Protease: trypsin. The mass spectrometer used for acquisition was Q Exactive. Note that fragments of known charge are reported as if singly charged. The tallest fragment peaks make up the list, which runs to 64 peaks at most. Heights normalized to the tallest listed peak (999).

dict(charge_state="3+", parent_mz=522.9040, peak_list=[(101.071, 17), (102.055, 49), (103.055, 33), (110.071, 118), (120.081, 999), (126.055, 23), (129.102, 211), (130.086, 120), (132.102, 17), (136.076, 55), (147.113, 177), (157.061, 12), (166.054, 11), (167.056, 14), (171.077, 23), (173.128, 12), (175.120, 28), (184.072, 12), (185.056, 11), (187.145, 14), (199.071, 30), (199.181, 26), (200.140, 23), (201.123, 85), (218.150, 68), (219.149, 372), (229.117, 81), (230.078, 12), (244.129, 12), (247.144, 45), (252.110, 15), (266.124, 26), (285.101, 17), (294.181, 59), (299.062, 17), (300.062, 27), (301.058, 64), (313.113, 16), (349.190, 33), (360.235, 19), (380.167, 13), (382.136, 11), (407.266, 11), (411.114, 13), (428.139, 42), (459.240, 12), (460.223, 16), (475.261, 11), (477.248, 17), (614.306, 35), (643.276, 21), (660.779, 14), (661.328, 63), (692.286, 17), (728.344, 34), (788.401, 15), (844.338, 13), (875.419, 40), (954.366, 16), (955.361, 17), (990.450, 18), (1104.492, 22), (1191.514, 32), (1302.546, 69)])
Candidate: FVESNDFNHQMAK
Certainty: confident, 99%
Mods: none
Calculated monoisotopic mass: 1565.6933 Da
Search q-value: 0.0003
From protein: Serine/threonine-protein phosphatase 2A 56 kDa regulatory subunit (DASC09_013660, A0AAV5QH59)
Residues: 371-383
Observed mass: 1565.690 Da
Order not shown by the fragments: F1-V2
Explained peaks:
imm(Q) 101.071
imm(E) 102.055
imm(H) 110.071
imm(F) 120.081
y(1)-H2O 129.102
y(1)-NH3 130.086
y(1) 147.113
y(2)-H2O 200.140
y(2)-NH3 201.123
y(2) 218.150
a(2) 219.149
internal VE 229.117
internal ND 230.078
b(2) 247.144
internal NH 252.110
internal HQ 266.124
y(3) 349.190
internal NHQ 380.167
y(4)-H2O 459.240
y(4)-NH3 460.223
y(4) 477.248
y(5) 614.306
y(11)++ 660.779
b(6) 692.286
y(6) 728.344
y(7) 875.419
y(8) 990.450
y(9) 1104.492
y(10) 1191.514
y(11)-H2O 1302.546